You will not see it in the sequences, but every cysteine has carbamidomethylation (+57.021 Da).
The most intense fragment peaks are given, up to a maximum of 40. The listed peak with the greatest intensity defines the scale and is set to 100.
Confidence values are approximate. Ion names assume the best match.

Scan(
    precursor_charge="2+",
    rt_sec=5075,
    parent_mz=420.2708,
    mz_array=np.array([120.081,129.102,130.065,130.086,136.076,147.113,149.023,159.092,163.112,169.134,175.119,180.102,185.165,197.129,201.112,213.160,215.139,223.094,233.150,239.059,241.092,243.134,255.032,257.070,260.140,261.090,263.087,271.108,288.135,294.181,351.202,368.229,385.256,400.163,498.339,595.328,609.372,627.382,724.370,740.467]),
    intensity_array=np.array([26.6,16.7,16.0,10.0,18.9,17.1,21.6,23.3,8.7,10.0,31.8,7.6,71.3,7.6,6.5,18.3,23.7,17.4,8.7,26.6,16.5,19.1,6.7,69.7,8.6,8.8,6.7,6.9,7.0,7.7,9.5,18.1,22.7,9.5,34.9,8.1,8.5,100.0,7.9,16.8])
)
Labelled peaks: 175.119 y1, 385.256 y3, 498.339 y4, 627.382 y5, 740.467 y6, 213.160 b2, 368.229 y3-NH3, 609.372 y5-H2O, 185.165 a2, 215.139 int. IE-CO, 243.134 int. IE
ID: VIELPLR - almost certain, 99%
Monoisotopic mass: 838.5276 Da
Share of listed intensity explained: 47%
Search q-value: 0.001
Protein match: Serine/threonine-protein kinase ULK3 (ULK3, Q6PHR2)
Position in protein: 230-236
Organism: Homo sapiens
Observed mass: 838.527 Da

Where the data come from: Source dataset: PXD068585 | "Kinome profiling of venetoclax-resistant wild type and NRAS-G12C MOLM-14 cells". Source organism: Homo sapiens. Experimental condition: strain: MOLM-14; material: cells; genotype: NRAS G12C; extract: multiplexed kinase inhibitor bead enrichment. Digestion of the proteins employed trypsin. Fragmentation: HCD; instrument: Q Exactive HF.